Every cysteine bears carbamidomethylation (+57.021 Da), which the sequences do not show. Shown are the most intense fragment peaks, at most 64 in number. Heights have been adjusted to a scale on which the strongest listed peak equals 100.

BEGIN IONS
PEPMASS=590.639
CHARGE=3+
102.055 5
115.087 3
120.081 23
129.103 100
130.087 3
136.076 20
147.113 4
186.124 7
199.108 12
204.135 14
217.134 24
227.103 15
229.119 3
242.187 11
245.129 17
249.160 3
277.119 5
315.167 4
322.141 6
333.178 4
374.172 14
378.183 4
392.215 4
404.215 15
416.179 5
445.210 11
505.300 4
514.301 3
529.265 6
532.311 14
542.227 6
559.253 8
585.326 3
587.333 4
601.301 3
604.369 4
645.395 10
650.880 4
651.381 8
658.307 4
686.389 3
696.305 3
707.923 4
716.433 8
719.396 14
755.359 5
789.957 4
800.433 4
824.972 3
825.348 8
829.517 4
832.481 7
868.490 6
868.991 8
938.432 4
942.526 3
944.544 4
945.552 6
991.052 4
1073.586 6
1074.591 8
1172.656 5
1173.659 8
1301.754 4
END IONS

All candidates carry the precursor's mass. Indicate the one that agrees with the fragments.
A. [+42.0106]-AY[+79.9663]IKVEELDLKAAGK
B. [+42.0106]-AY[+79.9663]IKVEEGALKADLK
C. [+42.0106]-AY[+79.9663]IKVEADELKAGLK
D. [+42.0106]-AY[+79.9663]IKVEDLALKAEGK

D: [+42.0106]-AY[+79.9663]IKVEDLALKAEGK.

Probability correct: 99%
Fragment assignments:
* 102.055 = imm. E
* 129.103 = y1-H2O
* 130.087 = y1-NH3
* 136.076 = imm. Y
* 147.113 = y1
* 186.124 = y2-H2O
* 204.135 = y2
* 315.167 = y3-H2O
* 333.178 = y3
* 404.215 = y4
* 514.301 = y5-H2O
* 532.311 = y5
* 645.395 = y6
* 650.880 = y12++
* 716.433 = y7
* 829.517 = y8
* 944.544 = y9
* 1073.586 = y10
* 1172.656 = y11